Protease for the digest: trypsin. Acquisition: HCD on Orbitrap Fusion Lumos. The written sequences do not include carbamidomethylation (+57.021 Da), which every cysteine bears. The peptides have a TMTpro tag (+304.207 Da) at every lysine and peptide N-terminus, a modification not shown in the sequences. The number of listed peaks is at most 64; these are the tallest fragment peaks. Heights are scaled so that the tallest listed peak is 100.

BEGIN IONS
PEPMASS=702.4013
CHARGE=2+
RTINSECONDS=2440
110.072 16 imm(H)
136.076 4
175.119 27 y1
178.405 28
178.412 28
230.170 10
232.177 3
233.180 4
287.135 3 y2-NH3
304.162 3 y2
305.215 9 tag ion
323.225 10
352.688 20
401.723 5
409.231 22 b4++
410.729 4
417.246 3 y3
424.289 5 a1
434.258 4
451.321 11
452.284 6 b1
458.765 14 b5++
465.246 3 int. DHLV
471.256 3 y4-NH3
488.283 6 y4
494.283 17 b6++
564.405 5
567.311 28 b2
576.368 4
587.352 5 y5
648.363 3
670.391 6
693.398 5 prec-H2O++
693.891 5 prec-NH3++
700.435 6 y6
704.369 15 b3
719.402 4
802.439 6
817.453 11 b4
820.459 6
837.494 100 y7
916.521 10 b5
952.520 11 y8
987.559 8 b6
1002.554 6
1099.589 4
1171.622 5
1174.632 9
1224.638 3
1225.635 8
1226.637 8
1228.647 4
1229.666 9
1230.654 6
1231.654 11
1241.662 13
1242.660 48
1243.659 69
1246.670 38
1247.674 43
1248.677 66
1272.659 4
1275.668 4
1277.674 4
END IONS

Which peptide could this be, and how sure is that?
FDHLVAIER (confidence 99%)